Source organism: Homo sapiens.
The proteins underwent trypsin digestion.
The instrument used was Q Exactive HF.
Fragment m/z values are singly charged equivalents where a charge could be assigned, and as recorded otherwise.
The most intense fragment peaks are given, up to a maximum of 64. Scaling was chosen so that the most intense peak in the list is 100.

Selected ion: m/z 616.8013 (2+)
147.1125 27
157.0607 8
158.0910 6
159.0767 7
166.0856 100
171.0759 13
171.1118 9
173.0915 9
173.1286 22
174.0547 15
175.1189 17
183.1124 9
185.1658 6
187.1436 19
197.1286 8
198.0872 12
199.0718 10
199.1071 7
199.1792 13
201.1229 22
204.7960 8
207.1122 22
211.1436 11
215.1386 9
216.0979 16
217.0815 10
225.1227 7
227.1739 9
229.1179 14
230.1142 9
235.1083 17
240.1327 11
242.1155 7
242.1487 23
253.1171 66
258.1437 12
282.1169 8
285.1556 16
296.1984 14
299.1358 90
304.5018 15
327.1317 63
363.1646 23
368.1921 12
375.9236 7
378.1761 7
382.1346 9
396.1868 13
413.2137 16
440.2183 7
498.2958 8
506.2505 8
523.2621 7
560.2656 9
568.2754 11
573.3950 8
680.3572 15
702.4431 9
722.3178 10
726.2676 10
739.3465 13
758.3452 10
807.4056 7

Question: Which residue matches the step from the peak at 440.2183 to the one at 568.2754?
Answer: The observed gap, 128.0571, agrees with the residue mass of glutamine (Q), 128.0586.

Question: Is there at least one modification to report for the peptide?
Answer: No, none to report.

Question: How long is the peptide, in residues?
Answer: Residues: 10.

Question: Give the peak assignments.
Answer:
166.09 → y1
253.12 → y2
327.13 → b2
440.22 → b3
568.28 → b4
739.35 → b6
235.11 → y2-H2O
363.16 → y3-H2O
722.32 → b6-NH3
299.14 → a2
285.16 → internal NGI
413.21 → internal IQNG

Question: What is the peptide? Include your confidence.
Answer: {"YYIQNGIQSF": "near certain"}

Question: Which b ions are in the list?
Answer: b2, b3, b4 and b6.